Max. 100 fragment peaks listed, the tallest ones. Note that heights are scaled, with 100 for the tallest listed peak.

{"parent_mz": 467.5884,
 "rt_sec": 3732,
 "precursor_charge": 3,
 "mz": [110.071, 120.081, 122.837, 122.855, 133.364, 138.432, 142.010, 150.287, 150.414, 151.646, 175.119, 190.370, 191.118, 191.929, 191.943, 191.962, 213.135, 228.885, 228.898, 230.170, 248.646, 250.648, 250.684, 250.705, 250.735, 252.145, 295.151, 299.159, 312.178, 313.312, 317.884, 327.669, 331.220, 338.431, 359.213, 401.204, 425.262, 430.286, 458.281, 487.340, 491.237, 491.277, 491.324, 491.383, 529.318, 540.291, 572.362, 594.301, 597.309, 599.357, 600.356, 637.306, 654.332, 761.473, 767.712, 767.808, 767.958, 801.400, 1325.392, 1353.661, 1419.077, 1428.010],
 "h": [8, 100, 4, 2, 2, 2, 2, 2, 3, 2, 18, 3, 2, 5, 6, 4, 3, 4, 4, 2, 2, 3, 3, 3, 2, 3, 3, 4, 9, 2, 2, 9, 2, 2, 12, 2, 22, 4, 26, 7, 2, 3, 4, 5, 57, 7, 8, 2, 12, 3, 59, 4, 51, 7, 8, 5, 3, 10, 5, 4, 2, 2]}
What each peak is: y1 = 175.119; y2 = 312.178; y3 = 425.262; y3^2 = 213.135; y4 = 540.291; y5 = 597.309; y5^2 = 299.159; y6 = 654.332; y6^2 = 327.669; y7 = 801.400; y7^2 = 401.204; b1 = 359.213; b2 = 458.281; b3 = 529.318; b4 = 600.356; y2-17 = 295.151; y6-17 = 637.306; a1 = 331.220; a2 = 430.286; a4 = 572.362; Imm-H = 110.071; Imm-F = 120.081; whole tag = 230.170
Top hit: (tmt)-EVAAFGGDIHR (prob. 99%)
Error: +1.6 ppm
Share of listed intensity explained: 77%
Cleavages seen: 10 of 10
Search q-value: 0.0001
Protein: Phosphopantetheine adenylyltransferase (coaD, A0A7Y7QDP3)
Taxon: Lacticaseibacillus rhamnosus
Residues whose order the peaks leave open: none

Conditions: This sample is of Lacticaseibacillus rhamnosus origin. Conditions of this sample: strain: BS-Pro-8 (KCTC 15876BP); material: bacterial vesicles (extracellular vesicles and cell-derived vesicles, pooled); method: TMT 6-plex, nano-LC C18, Orbitrap Exploris 480; tmt channels: extracellular vesicles and cell-derived vesicles. Digestion enzyme: trypsin. Ions fragmented via HCD.